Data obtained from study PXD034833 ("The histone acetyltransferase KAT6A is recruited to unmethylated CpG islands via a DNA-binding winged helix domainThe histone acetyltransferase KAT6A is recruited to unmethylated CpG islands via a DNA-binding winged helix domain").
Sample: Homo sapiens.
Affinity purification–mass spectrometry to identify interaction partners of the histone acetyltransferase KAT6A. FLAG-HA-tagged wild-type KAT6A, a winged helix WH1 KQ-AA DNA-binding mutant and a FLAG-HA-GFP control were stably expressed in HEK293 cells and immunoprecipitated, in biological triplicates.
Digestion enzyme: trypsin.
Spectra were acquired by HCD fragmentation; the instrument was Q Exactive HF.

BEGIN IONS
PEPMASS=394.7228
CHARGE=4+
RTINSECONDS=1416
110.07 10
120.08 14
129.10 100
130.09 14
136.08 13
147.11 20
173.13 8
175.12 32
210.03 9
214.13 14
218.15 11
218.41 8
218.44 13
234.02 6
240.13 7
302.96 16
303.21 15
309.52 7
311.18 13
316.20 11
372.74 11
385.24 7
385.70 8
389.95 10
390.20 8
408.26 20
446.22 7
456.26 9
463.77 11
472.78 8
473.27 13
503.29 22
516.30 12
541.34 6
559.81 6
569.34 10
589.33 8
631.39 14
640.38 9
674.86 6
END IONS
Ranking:
1. VKTESSEALKAEKR (near certain)
Elemental formula: C66H118N20O24 | Calculated mass: 1574.8628 Da | Error: -0.4 ppm | Backbone bonds with an ion: 10 of 13 | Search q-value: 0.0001 | Taxon: Homo sapiens | Observed mass: 1574.862 Da | Order not shown by the fragments: V1-K2, T3-E4, A11-E12
Labelled peaks: [(175.12, "y1"), (303.21, "y2"), (316.20, "y5(2+)"), (372.74, "y6(2+)"), (408.26, "y7(2+)"), (463.77, "y8-H2O(2+)"), (472.78, "y8(2+)"), (503.29, "y4"), (516.30, "y9(2+)"), (559.81, "y10(2+)"), (631.39, "y5"), (674.86, "y12(2+)")]